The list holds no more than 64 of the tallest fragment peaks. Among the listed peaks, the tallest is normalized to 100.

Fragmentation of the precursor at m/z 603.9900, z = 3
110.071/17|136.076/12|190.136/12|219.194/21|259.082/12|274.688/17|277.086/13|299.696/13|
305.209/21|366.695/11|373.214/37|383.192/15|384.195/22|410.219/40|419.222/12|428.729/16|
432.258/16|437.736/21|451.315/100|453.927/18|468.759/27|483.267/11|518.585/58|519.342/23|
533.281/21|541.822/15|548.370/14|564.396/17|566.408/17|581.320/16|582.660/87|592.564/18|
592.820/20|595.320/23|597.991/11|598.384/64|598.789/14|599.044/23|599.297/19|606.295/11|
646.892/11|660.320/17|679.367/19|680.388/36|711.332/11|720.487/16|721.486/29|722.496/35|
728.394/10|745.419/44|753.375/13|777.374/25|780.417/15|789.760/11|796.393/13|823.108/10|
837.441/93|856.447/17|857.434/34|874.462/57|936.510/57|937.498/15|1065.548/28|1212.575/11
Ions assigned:
  277.09 int(EM[Oxidation])
  299.70 y2(2+)
  305.21 tag ion
  373.21 y3(2+)
  428.73 y4-H2O(2+)
  437.74 y4(2+)
  451.32 y1
  519.34 b2
  582.66 precursor-CH4SO(3+)
  597.99 precursor-H2O(3+)
  598.38 y2
  679.37 b3
  728.39 y3-NH3
  745.42 y3
  780.42 b4
  837.44 b5
  856.45 y4-H2O
  857.43 y4-NH3
  874.46 y4
  936.51 b6
  1065.55 b7
  1212.58 b8
Candidate sequences:
1. [iTRAQ8plex]-TIC[Carbamidomethyl]TGVEM[Oxidation]FK[iTRAQ8plex] | 99%
Modifications: an iTRAQ 8-plex tag on the N-terminus, carbamidomethylation on C3, oxidation on M8 and an iTRAQ 8-plex tag on K10
Chemical formula: C65[13C]14H132N18[15N]2O23S2
Bond coverage: 8 of 9
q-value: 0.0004
From protein: Elongation factor Tu, chloroplastic (TufA, B7GA11)
Residues: 286-295
Taxon: Phaeodactylum tricornutum
Observed mass: 1808.948 Da
Residues whose order the peaks leave open: T1-I2

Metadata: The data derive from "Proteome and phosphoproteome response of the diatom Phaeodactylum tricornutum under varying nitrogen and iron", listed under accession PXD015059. Derived from Phaeodactylum tricornutum. Sample conditions: material: cells. Cleaved with trypsin. Acquired on LTQ Orbitrap Velos.